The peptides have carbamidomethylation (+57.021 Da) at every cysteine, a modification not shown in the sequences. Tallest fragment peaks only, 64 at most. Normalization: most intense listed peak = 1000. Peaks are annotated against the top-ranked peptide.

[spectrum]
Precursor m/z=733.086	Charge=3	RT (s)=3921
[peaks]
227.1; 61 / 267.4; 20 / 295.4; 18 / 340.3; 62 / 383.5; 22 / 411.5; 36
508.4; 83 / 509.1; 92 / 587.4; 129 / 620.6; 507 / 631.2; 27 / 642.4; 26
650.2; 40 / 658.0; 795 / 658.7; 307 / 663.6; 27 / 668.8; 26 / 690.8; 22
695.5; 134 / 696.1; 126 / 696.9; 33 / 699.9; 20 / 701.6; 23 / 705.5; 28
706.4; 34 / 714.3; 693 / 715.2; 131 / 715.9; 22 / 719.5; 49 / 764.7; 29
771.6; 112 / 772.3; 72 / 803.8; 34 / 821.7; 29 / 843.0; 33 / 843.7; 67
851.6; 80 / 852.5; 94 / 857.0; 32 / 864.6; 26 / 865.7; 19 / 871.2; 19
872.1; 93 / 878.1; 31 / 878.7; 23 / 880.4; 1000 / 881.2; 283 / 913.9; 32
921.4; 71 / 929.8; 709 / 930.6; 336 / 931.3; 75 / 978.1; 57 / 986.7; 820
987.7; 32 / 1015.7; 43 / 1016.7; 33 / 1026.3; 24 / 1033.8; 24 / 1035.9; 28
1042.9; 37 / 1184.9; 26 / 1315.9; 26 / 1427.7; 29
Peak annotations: 227.1: b2, 340.3: b3, 508.4: y9^2, 587.4: y16^3, 658.0: y18^3, 695.5: y19^3, 714.3: y13^2, 771.6: y14^2 or b7, 851.6: y15^2, 880.4: y16^2, 929.8: y17^2, 1015.7: y9, 1016.7: y9 isotope, 1026.3: b19^2, 1042.9: y19^2
Proposed sequence: ILIVGCDPKADSTRLILNAK
Match probability: 0.90
Modifications: only the fixed ones; Cleavages seen: 8 of 19; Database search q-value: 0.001; Observed mass: 2196.236 Da

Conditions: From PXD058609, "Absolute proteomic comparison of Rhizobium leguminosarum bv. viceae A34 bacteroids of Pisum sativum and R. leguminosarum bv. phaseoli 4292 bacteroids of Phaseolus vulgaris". The sample: material: root nodule bacteroids. Digested with trypsin. Spectra were recorded on LTQ Orbitrap using CID fragmentation. Expect fragment mass errors of up to 0.5 m/z.